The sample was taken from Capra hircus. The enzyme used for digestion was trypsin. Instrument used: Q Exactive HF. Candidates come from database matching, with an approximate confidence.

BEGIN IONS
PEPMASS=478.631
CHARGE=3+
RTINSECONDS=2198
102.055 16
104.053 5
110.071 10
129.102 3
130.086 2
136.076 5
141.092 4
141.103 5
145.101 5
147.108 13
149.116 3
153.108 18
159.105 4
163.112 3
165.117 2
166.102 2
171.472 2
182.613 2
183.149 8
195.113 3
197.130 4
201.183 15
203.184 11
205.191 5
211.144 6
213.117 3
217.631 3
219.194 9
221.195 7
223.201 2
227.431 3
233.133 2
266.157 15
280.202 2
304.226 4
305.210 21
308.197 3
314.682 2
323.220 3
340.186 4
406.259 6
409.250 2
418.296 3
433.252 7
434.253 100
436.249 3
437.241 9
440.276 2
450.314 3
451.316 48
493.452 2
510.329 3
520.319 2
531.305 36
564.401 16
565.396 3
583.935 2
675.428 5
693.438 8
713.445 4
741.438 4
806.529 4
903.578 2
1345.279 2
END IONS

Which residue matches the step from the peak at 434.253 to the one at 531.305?
Between the peaks lies a gap of 97.052, matching proline (P), for which the residue mass is 97.053.

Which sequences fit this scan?
[iTRAQ8plex]-EPPLELK[iTRAQ8plex] [confident, 99%]

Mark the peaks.
451.316 (y1) | 564.401 (y2) | 693.438 (y3) | 806.529 (y4) | 903.578 (y5) | 434.253 (b1) | 531.305 (b2) | 741.438 (b4) | 675.428 (y3-H2O) | 406.259 (a1) | 713.445 (a4) | 183.149 (internal PL-CO) | 195.113 (internal PP) | 211.144 (internal PL) | 308.197 (internal PPL) | 340.186 (internal PLE) | 102.055 (Imm-E) | 305.210 (intact tag)

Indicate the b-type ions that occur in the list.
b1, b2 and b4.